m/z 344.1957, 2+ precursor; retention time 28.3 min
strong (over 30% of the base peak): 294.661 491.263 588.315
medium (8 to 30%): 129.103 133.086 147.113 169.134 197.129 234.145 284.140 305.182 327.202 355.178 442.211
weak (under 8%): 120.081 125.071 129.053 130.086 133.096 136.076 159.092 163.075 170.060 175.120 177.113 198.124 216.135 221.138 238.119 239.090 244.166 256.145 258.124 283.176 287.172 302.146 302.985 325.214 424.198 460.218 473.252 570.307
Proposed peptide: VPWASK - 99%
Molecular formula: C33H50N8O8 | Theoretical neutral mass: 686.3752 Da | Precursor error: +2.4 ppm | Matched intensity: 79% | Species: Homo sapiens | Precursor neutral mass: 686.377 Da | Order taken from the database: none
Assigned peaks:
  129.103 y1-18
  130.086 y1-17
  147.113 y1
  159.092 Imm-W
  169.134 a2
  197.129 b2
  216.135 y2-18
  234.145 y2
  256.145 int. PW-28
  258.124 int. WA
  284.140 int. PW
  287.172 y3-18
  294.661 y5^2
  305.182 y3
  355.178 int. PWA
  442.211 int. PWAS
  473.252 y4-18
  491.263 y4
  570.307 y5-18
  588.315 y5

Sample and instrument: Source species: Homo sapiens. Digestion enzyme: trypsin. Fragmentation = HCD.